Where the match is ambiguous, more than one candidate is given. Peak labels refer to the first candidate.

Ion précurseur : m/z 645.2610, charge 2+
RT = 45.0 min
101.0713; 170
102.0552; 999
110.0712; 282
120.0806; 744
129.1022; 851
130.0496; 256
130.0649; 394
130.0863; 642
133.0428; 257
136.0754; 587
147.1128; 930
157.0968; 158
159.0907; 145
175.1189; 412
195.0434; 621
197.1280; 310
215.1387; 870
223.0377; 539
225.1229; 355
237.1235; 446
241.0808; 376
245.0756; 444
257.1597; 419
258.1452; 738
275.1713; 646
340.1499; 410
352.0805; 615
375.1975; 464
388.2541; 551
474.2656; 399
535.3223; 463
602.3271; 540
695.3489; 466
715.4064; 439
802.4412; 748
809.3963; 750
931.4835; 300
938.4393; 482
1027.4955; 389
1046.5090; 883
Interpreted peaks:
101.07,Q immonium
102.06,E immonium
120.08,F immonium
129.10,y1-H2O
130.09,y1-NH3
133.04,C(cam) immonium
147.11,y1
195.04,a2
223.04,b2
257.16,y2-H2O
258.15,y2-NH3
275.17,y2
352.08,b3
388.25,y3
535.32,y4
695.35,y5
809.40,y6
938.44,y7
Possible sequences:
- C(+47.98)AEENC(+57.02)FIQK, probability 0.85
- other, probability 0.15
Modifications: trioxidation on C1 and carbamidomethylation on C6; Molecular formula: C51H80N14O21S2; Precursor mass error: +0.8 ppm; Matched intensity: 53%; Bond coverage: 8 of 9; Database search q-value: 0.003; Taxon: Homo sapiens; Order taken from the database: C1-A2

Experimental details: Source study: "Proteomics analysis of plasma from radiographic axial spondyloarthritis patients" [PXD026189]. Derived from Homo sapiens. Recorded for this sample: material: depleted plasma; treatment: adalimumab; clinical group: axial spondyloarthritis, non-responder. Proteins were cut into peptides with trypsin. Spectra were acquired on Q Exactive HF.